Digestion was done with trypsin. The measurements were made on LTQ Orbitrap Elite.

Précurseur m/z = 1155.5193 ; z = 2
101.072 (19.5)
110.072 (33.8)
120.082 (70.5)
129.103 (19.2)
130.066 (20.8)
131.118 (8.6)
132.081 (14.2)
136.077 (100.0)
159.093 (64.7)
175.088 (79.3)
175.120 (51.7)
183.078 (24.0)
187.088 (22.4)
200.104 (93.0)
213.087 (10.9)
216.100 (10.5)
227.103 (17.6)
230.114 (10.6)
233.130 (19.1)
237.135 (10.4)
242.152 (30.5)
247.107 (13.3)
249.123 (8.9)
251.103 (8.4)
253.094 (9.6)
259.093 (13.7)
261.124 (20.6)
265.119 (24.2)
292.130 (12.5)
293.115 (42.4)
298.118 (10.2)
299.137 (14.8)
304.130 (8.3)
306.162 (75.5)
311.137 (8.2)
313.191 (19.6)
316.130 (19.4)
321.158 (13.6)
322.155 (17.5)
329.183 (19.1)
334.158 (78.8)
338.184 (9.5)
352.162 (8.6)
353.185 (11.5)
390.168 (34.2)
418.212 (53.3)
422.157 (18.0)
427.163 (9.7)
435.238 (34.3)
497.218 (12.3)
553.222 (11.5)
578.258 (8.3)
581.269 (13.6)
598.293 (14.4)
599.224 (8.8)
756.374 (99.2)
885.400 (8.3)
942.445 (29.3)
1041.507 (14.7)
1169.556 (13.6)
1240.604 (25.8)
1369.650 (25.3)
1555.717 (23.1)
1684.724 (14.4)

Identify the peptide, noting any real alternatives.
FWYEEWEAQVADGTYPYR
Confidence: confident

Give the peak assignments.
immonium Q (101.072) | immonium F (120.082) | immonium Y (136.077) | immonium W (159.093) | y1 (175.120) | int. AQ (200.104) | int. YP-CO (233.130) | int. TY-H2O (247.107) | int. EE (259.093) | int. YP (261.124) | int. TY (265.119) | int. YE (293.115) | int. EW-H2O (298.118) | a2 (306.162) | int. EW (316.130) | y2-NH3 (321.158) | b2 (334.158) | y2 (338.184) | y3-NH3 (418.212) | int. YEE (422.157) | y3 (435.238) | b3 (497.218) | y4-NH3 (581.269) | y4 (598.293) | y6 (756.374) | y8 (942.445) | y9 (1041.507) | y10 (1169.556) | y11 (1240.604) | y12 (1369.650) | y13 (1555.717)

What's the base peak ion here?
The ion observed at m/z 136.077 is immonium Y. It represents the immonium ion of tyrosine.